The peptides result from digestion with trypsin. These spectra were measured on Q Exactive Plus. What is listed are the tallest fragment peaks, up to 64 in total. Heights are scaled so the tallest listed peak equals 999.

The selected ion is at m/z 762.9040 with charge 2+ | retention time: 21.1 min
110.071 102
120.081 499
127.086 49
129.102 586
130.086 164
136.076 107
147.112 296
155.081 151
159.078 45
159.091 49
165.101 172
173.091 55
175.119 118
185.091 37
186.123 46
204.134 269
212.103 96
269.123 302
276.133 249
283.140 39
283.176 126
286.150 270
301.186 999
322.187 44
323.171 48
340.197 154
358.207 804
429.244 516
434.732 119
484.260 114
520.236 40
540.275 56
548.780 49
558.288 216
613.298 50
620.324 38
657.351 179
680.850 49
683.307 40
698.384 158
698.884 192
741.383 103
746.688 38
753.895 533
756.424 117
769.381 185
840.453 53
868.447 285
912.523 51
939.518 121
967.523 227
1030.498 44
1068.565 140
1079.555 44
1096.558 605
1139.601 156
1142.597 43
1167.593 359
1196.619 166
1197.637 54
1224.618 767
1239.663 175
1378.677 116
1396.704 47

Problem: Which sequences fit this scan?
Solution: ERPTEGVVVEAGPGK
Certainty: 0.99

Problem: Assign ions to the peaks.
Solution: y1 147.112, y2 204.134, y3 301.186, y4 358.207, y5 429.244, y6 558.288, y7 657.351, y8 756.424, y10 912.523, y12 1142.597, y13 1239.663, y13(2+) 620.324, y14(2+) 698.384, b2 286.150, b4 484.260, b5 613.298, b7 769.381, b8 868.447, b8(2+) 434.732, b9 967.523, b10 1096.558, b10(2+) 548.780, b11 1167.593, b12 1224.618, b14 1378.677, y1-18 129.102, y1-17 130.086, y2-18 186.123, y3-18 283.176, y4-18 340.197, y6-18 540.275, b2-17 269.123, b10-17 1079.555, b14-18(2+) 680.850, a7 741.383, a8 840.453, a9 939.518, a10 1068.565, a11 1139.601, a12 1196.619, parent-18(2+) 753.895, int GP-28 127.086, int GP 155.081, int GPG 212.103, int AGPG 283.140, y14(2+) iso1 698.884

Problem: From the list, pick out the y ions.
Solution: y1, y2, y3, y4, y5, y6, y7, y8, y10, y12, y13 and y14.

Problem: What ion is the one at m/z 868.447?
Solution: At m/z 868.447: b8, corresponding to the first 8 residues (ERPTEGVV), charge 1+.